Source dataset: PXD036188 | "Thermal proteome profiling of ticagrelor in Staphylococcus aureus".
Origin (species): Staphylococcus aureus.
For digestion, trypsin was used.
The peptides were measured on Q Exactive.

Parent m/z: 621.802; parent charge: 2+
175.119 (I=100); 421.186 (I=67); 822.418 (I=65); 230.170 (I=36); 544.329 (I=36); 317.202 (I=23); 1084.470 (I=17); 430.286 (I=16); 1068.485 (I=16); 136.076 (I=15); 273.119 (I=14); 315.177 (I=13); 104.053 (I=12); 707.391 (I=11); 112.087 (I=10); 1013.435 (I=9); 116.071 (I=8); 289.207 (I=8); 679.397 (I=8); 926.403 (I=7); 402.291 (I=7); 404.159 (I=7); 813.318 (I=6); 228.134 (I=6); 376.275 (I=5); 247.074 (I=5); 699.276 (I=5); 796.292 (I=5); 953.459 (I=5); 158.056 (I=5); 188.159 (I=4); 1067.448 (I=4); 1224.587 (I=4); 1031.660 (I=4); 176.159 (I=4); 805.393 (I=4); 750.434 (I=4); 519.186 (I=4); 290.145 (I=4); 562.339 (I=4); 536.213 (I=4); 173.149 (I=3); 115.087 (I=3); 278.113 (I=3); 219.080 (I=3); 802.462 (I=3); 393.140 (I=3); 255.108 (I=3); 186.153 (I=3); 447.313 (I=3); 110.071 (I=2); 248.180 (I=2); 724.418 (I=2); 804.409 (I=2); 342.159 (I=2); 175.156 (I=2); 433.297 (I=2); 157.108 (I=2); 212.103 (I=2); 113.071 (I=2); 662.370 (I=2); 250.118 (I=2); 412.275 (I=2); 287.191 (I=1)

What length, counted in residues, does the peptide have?
Residue count: 8.

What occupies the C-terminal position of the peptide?
Arginine, written R.

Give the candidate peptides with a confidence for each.
[TMT6plex]-SLNYDMDR [99%]

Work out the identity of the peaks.
M immonium = 104.05, R-NH3 immonium = 112.09, Y immonium = 136.08, y1-H2O = 157.11, y1 = 175.12, internal DM-CO = 219.08, internal LN = 228.13, whole tag = 230.17, internal DM = 247.07, internal NY-CO = 250.12, y2-NH3 = 273.12, internal NY = 278.11, a1 = 289.21, y2 = 290.15, b1 = 317.20, internal NYD = 393.14, a2 = 402.29, y3-NH3 = 404.16, b2-H2O = 412.28, y3 = 421.19, b2 = 430.29, y4-NH3 = 519.19, y4 = 536.21, b3 = 544.33, a4 = 679.40, y5 = 699.28, b4 = 707.39, y6-NH3 = 796.29, b5-H2O = 804.41, b5-NH3 = 805.39, y6 = 813.32, b5 = 822.42, y7 = 926.40, b6 = 953.46, b7 = 1068.49

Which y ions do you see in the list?
y1, y2, y3, y4, y5, y6 and y7.

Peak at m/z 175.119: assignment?
It is y1 at m/z 175.119: the last residue (R), charge 1+.

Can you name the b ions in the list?
b1, b2, b3, b4, b5, b6 and b7.